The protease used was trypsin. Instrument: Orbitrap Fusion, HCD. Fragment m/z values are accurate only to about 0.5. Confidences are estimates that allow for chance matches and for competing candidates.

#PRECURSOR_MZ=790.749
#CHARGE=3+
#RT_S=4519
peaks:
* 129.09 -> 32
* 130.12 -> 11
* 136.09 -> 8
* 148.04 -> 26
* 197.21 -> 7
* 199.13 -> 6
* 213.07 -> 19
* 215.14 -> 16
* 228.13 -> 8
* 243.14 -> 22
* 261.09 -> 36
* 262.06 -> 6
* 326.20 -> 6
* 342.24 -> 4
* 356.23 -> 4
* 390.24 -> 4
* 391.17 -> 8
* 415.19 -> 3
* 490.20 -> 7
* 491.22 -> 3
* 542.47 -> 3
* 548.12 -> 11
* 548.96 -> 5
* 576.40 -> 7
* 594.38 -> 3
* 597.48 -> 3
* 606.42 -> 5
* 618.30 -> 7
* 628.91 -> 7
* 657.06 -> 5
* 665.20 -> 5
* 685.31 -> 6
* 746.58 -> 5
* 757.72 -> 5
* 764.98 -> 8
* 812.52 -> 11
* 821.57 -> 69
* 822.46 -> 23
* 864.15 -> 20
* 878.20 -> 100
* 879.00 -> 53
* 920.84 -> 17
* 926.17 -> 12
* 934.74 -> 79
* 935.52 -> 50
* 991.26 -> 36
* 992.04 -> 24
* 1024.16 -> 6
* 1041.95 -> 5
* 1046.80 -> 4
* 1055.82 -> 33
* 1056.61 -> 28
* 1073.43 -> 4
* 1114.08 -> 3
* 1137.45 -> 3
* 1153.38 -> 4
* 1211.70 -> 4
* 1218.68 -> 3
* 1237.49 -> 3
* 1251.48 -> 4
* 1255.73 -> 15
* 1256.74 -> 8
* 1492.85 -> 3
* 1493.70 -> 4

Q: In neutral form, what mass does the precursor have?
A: It comes to 2369.225 Da, via (m/z − 1.00728) × 3.

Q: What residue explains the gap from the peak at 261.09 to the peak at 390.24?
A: Delta = 129.15; match: glutamate (E) (residue mass 129.04).

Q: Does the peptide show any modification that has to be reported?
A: No, none.

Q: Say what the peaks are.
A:
  148.04 y1 +E
  261.09 y2 +I
  390.24 y3 +E
  228.13 b2 +KV
  391.17 b3 +Y
  490.20 b4 +V
  618.30 b5 +K
  1211.70 b10
  606.42 b10(2+)
  821.57 b14(2+)
  548.12 b14(3+)
  878.20 b15(2+) +L
  934.74 b16(2+) +L
  991.26 b17(2+) +L
  1055.82 b18(2+) +E
  243.14 y2-H2O
  597.48 b10-H2O(2+)
  812.52 b7-H2O or b14-H2O(2+)
  136.09 imm. Y
  491.22 b4+i

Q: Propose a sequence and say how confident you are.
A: KVYVKPDMHLEGEDLLLEIE
Confidence: firm